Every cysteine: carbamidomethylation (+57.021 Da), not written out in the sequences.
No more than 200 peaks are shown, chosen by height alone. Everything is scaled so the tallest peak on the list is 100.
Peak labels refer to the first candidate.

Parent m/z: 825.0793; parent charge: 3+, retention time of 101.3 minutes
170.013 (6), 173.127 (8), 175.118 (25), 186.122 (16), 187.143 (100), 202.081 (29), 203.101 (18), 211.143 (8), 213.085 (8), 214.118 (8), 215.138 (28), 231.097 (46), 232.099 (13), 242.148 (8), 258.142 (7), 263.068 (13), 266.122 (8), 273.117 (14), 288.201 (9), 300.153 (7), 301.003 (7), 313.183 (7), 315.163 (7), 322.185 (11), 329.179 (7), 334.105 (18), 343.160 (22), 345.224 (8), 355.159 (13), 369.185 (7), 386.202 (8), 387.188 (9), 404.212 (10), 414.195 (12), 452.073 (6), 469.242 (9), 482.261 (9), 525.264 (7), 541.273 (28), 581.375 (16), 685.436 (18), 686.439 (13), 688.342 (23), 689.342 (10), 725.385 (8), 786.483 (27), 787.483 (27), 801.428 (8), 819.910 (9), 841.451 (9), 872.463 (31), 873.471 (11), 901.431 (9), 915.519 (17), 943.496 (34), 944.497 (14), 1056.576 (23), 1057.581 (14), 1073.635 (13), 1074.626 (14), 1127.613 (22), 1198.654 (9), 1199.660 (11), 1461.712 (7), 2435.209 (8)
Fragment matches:
ion	m/z
a2	187.143
y8	943.496
y7	872.463
internal NS	202.081
b2	215.138
y4	541.273
y9	1056.576
y5	688.342
internal LND	343.160
y10	1127.613
internal AM[Oxidation]D	334.105
internal NSA	273.117
y8 isotope	944.497
y9 isotope	1057.581
internal M[Oxidation]D	263.068
internal ALND	414.195
y11 isotope	1199.660
y7 isotope	873.471
y5 isotope	689.342
y3	404.212
y3-NH3	387.188
b5-H2O	469.242
y11	1198.654
y6	801.428
internal HQ	266.122
y3-H2O	386.202
b3	329.179
internal LNS	315.163
y2-H2O	258.142
internal DLA	300.153
Top hit: TLNSALNDLAM[Oxidation]DAALAAIFHQEK
Probability correct: 0.99
Competing matches: none found
Calculated monoisotopic mass: 2472.2319 Da; Error: -6.4 ppm; Matched intensity: 55%; Cleavages seen: 11 of 22; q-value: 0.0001; Protein match: histidine kinase (NITMOv2_0569, A0A0K2G7U8); Residues: 40-62; Residues the ladder does not order: T1-L2, S4-D12, Q21-K23

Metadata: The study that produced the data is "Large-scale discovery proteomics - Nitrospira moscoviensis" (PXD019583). Sample species: Nitrospira moscoviensis. Sample details: run type: fraction series; strain: M-1; genome: NZ_CP011801.1; material: cells; medium: NOB mineral salts medium with nitrite; setting: membrane bioreactor, steady state; extract: soluble protein fraction, high pH reversed-phase fractionated; fraction: high pH fraction 7. Digestion protease: trypsin. MS/MS acquired on Q Exactive.